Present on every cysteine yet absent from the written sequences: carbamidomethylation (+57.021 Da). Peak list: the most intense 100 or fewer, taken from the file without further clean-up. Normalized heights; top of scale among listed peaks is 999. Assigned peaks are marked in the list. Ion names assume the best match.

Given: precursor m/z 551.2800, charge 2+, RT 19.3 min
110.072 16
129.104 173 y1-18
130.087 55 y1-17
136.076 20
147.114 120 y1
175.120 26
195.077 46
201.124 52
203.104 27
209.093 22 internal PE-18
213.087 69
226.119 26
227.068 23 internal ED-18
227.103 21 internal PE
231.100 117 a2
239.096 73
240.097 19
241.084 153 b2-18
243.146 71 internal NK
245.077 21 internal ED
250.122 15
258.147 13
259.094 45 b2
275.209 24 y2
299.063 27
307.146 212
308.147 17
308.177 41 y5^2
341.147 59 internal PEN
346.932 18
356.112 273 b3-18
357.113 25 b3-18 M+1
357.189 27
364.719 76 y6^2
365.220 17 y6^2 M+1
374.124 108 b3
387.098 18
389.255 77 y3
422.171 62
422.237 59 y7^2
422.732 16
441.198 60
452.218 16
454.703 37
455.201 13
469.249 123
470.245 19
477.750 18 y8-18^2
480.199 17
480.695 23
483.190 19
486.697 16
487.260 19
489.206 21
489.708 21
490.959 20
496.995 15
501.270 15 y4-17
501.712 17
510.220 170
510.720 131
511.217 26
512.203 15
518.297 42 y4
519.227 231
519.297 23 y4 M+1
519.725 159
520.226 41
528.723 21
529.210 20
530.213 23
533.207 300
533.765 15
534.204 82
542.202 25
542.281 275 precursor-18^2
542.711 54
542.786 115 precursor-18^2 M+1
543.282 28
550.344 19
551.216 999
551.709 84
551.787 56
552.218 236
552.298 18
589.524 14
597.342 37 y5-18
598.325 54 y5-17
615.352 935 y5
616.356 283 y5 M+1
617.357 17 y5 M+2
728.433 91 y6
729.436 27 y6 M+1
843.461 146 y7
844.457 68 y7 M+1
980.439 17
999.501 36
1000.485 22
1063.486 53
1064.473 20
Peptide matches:
- EEDLPENKK | 99%
Modified residues: none; Calculated monoisotopic mass: 1100.5350 Da; Error: +9.5 ppm; Cleavages seen: 7 of 8; Species: Homo sapiens; Precursor neutral mass: 1100.545 Da

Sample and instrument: The sample originates from Homo sapiens. Fragmentation used: HCD.